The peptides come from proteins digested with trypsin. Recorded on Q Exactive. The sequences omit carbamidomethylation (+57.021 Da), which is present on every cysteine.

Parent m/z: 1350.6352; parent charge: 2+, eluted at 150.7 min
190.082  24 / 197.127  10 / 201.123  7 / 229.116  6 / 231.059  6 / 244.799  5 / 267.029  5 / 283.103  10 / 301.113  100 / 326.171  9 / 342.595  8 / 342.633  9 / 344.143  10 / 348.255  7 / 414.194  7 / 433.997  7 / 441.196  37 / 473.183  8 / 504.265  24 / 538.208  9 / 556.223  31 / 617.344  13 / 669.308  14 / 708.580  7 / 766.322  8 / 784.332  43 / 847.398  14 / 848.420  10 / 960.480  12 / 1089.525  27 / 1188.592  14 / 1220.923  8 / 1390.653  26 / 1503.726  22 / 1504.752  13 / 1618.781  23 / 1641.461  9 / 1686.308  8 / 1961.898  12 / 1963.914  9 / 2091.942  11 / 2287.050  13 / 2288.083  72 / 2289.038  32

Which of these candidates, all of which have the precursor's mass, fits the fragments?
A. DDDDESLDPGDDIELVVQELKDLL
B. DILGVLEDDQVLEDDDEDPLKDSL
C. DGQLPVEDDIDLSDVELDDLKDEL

DGQLPVEDDIDLSDVELDDLKDEL, candidate C. Matching b and y ions: 1 for A, 1 for B and 13 for C.

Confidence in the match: almost certain
Identified fragments: {"197.13": "int PV", "201.12": "int LS", "229.12": "int VE", "231.06": "int DD", "283.10": "b(3)-H2O", "301.11": "b(3)", "326.17": "int PVE", "344.14": "int VED", "414.19": "b(4)", "441.20": "int PVED", "473.18": "int EDDI", "504.27": "y(4)", "556.22": "int PVEDD", "617.34": "y(5)", "669.31": "int PVEDDI", "847.40": "y(7)", "960.48": "y(8)", "1089.53": "y(9)", "1188.59": "y(10)", "1390.65": "y(12)", "1503.73": "y(13)", "1618.78": "y(14)", "1961.90": "y(17)", "2287.05": "y(20)"}